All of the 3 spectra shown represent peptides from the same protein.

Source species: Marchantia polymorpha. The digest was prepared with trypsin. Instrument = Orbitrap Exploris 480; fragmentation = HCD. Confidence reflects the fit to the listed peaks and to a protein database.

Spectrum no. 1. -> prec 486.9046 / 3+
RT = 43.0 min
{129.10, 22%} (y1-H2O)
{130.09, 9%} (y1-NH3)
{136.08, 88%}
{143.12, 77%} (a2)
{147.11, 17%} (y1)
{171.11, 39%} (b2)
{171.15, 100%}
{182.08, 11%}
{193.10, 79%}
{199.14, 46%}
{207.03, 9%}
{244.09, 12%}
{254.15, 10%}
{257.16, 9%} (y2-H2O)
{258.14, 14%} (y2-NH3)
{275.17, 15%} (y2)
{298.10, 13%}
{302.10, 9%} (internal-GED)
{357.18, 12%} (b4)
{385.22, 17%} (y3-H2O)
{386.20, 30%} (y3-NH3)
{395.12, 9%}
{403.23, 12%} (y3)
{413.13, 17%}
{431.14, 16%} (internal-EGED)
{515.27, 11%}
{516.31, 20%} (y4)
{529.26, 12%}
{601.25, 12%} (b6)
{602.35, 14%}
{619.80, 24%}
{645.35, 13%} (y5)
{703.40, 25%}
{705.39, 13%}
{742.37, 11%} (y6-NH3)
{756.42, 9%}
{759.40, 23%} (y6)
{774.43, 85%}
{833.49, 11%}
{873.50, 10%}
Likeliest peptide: AVEGEDVNEIQQK
Reliability: near certain
Other candidates: none
Likely interfering peptide: VVATGADIVK, 2+, precursor 486.79. Ions: b2 199.14; y6 602.35; y7 703.40; y8 774.43; y9 873.50

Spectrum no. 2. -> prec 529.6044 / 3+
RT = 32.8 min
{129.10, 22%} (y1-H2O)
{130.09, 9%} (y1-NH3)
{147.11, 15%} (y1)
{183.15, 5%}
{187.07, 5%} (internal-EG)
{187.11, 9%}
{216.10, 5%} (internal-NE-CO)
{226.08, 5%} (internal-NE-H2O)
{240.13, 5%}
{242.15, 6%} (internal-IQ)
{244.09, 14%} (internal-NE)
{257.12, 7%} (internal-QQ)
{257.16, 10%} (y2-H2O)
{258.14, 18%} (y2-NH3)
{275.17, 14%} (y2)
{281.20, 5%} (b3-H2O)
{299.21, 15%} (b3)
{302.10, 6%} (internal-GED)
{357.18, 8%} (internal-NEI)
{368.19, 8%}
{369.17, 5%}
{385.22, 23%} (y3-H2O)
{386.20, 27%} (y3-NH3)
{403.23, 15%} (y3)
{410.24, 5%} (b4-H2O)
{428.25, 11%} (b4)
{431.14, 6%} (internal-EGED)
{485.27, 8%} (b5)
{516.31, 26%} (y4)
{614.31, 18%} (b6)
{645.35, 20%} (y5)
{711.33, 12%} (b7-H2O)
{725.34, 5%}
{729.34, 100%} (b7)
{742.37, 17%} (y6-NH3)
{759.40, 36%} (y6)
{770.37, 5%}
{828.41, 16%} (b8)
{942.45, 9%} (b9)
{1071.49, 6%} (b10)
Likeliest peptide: KAVEGEDVNEIQQK
Reliability: near certain
Other candidates: none

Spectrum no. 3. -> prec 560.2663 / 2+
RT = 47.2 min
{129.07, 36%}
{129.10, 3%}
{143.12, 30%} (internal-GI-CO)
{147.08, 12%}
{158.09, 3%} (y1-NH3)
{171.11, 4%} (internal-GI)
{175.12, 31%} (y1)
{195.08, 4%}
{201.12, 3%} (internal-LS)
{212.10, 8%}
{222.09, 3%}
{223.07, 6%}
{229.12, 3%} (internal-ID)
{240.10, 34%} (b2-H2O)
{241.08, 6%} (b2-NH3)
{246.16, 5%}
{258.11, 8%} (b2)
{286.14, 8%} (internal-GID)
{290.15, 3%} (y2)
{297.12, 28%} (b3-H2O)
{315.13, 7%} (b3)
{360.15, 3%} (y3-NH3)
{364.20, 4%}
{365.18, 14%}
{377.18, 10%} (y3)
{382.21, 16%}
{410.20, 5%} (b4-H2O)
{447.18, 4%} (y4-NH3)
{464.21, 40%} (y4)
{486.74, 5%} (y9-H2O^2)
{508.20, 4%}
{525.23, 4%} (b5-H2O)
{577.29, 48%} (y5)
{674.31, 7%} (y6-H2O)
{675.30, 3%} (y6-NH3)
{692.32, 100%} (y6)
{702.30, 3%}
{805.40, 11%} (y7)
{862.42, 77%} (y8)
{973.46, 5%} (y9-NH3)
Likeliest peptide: EQGIDLSSDR
Reliability: near certain
Other candidates: none

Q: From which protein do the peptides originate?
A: Uncharacterized protein (AXG93_1962s1700, A0A176WF98).

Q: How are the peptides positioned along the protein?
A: EQGIDLSSDR (305-314), KAVEGEDVNEIQQK (632-645), AVEGEDVNEIQQK (633-645).

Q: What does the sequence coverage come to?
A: Sequence coverage: 24/690 residues, 3%.